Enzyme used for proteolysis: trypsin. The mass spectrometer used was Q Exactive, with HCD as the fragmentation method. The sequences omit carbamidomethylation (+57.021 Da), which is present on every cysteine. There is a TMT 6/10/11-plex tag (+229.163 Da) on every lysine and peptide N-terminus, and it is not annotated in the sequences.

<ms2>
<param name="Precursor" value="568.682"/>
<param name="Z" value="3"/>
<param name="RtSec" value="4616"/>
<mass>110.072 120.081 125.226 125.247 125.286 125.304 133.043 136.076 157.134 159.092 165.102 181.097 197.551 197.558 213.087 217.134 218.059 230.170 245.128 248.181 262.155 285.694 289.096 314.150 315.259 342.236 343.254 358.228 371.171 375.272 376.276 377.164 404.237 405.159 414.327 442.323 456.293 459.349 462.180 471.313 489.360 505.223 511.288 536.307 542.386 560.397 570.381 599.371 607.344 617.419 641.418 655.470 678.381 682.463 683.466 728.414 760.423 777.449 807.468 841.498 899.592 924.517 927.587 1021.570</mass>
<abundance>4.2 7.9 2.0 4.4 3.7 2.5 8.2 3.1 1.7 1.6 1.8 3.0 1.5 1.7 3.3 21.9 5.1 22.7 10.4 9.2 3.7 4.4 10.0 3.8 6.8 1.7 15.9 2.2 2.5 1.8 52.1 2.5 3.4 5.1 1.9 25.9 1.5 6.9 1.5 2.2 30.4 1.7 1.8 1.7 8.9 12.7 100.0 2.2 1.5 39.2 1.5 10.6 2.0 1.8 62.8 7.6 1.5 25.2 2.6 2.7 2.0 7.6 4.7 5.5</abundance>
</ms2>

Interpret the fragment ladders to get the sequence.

Converting the precursor at m/z 568.682 (3+) to neutral mass gives 1703.024 Da.

From the C-terminus, the y series, with water plus one proton (19.018) as its origin:
y1 376.276: +357.258 = K(+229.16)
y2 489.360: +113.084 = L/I
y3 560.397: +71.037 = A
y4 617.419: +57.022 = G
y5 777.449: +160.030 = C(+57.02)
y6 924.517: +147.068 = F
y7 1021.570: +97.053 = P
MH+ exceeds the last y ion by 682.46, corresponding to a gap of unknown composition

b series (read from the N-terminus; start 1.007, a proton):
b1 343.254: +342.247 = L/I with the terminal +229.16
b2 442.323: +99.069 = V
b3 570.381: +128.058 = Q
b4 683.466: +113.085 = L/I
b6 927.587: +244.121 = a gap (could be F + P, or L/I + M, in either order)

The assignment is IVQIPFCGAIK, and calculation gives its mass as 1703.021 Da. The mass differences alone cannot distinguish L from I.

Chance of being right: 99%
Annotated peaks: imm(F) 120.081 | imm(C(cam)) 133.043 | int(PF-CO) 217.134 | int(CG) 218.059 | cleaved tag 230.170 | int(PF) 245.128 | int(CGA) 289.096 | a1 315.259 | b1 343.254 | y1 376.276 | int(PFC) 405.159 | a2 414.327 | b2 442.323 | int(PFCG) 462.180 | y2 489.360 | y7++ 511.288 | a3 542.386 | y3 560.397 | b3 570.381 | y4 617.419 | a4 655.470 | b4 683.466 | y5-NH3 760.423 | y5 777.449 | a6 899.592 | y6 924.517 | b6 927.587 | y7 1021.570